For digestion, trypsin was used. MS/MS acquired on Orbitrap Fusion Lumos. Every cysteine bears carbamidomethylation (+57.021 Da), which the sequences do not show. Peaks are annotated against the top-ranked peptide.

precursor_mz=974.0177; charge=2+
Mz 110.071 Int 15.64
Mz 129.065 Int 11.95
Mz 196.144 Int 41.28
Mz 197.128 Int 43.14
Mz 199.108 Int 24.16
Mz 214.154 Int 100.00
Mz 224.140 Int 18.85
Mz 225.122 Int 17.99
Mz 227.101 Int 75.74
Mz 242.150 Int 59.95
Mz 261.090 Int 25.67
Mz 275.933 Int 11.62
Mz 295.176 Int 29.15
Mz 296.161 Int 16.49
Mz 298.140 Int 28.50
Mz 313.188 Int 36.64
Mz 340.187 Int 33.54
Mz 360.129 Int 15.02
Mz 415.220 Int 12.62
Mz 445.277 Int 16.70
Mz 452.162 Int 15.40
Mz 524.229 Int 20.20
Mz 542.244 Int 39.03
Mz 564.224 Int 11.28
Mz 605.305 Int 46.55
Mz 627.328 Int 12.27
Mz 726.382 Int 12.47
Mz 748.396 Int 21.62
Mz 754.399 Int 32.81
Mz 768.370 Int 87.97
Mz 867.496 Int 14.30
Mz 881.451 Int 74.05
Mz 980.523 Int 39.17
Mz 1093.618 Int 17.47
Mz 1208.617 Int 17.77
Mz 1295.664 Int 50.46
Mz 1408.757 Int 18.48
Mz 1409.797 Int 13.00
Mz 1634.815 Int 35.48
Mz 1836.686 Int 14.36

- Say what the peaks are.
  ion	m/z
y4	445.28
y5 +C	605.31
y6 +Y	768.37
y7 +I	881.45
y8 +V	980.52
y9 +L	1093.62
y10 +D	1208.62
y11 +S	1295.66
y12 +L	1408.76
y14 +PE	1634.82
b2 +QI	242.15
b3 +A	313.19
b2-H2O	224.14
b2-NH3	225.12
b3-H2O	295.18
b3-NH3	296.16
a2	214.15
int(PE-CO)	199.11
int(PE)	227.10
int(APE)	298.14
int(PEL)	340.19
int(SDLV)	415.22
int(YCQ)	452.16
int(PELSD)	542.24

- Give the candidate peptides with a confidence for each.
  QIAPELSDLVIYCQAVK
Est. probability: 0.99

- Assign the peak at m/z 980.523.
  You are looking at y8 at m/z 980.523, which corresponds to the last 8 residues (VIYCQAVK), charge 1+.